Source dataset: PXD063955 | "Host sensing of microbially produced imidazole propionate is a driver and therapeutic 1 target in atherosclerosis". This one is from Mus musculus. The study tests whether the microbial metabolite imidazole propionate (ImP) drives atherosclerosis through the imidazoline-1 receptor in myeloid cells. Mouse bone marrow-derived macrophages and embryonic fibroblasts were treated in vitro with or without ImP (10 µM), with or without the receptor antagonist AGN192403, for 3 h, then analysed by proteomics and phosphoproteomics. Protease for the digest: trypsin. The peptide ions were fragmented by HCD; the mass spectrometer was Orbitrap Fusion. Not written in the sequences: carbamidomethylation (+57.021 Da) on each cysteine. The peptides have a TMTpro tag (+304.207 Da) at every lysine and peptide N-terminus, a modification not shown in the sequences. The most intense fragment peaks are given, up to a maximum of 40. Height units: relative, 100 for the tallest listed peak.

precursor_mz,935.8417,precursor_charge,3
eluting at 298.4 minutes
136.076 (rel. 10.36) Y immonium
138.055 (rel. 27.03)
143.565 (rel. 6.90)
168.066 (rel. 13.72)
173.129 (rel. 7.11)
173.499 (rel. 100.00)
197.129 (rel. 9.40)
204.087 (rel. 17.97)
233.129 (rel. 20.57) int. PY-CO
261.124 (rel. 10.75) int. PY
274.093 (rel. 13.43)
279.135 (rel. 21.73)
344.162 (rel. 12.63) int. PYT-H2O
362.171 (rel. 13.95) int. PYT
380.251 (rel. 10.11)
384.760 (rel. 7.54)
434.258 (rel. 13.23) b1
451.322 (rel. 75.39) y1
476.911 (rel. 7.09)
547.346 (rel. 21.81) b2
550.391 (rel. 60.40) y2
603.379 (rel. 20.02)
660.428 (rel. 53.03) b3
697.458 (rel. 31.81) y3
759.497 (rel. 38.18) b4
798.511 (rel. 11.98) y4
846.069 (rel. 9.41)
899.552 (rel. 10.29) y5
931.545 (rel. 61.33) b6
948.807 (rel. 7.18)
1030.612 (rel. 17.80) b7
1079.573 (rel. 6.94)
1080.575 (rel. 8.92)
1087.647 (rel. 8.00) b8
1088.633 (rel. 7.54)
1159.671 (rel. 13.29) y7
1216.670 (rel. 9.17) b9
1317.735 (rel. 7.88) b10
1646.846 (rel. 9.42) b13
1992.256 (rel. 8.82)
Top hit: EILVGDVGQ[+0.9840]TVDDPYTTFVK [95%]
Modifications: deamidation on Q9
Calculated monoisotopic mass: 2804.4981 Da
Mass error: +1.8 ppm
Share of listed intensity explained: 62%
Bond coverage: 15 of 19
From protein: Cofilin-1 (Cfl1, P18760)
Protein positions: 54-73
Order taken from the database: G5-D6, V11-D13, P14-Y15